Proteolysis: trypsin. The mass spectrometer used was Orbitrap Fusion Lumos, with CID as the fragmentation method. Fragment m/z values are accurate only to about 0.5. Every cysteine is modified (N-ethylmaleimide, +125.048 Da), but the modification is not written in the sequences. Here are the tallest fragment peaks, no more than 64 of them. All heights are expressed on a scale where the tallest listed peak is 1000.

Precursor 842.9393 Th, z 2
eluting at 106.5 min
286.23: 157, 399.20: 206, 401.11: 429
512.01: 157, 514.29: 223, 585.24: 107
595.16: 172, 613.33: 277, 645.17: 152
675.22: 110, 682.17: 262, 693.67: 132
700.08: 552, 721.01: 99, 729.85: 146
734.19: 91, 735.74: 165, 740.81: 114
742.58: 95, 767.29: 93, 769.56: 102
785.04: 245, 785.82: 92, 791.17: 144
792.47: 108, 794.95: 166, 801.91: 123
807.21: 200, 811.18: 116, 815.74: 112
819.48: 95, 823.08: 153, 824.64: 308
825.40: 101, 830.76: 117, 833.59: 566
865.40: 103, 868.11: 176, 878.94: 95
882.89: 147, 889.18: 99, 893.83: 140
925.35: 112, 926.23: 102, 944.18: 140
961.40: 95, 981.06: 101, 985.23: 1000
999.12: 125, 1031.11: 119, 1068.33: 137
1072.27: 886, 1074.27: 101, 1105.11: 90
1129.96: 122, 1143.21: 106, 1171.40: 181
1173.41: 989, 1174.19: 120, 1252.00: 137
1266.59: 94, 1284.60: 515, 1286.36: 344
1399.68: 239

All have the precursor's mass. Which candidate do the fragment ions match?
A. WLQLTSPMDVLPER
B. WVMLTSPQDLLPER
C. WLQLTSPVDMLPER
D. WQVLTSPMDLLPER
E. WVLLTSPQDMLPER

E
Matched b and y ions: 8 for A, 9 for B, 8 for C, 5 for D and 16 for E.

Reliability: firm, 99%
Labelled peaks: {"y3 +PER": 401.11, "y4 +L": 514.29, "y5 +M": 645.17, "y8 +PQD": 985.23, "y9 +S": 1072.27, "y10 +T": 1173.41, "y11 +L": 1286.36, "y12 +L": 1399.68, "b3 +WVL": 399.20, "b4 +L": 512.01, "b5 +T": 613.33, "b6 +S": 700.08, "b8 +PQ": 925.35, "b10 +DM": 1171.40, "b11 +L": 1284.60, "b5-H2O": 595.16, "b6-H2O": 682.17, "b11-H2O": 1266.59, "a5": 585.24, "p-H2O 2+": 833.59}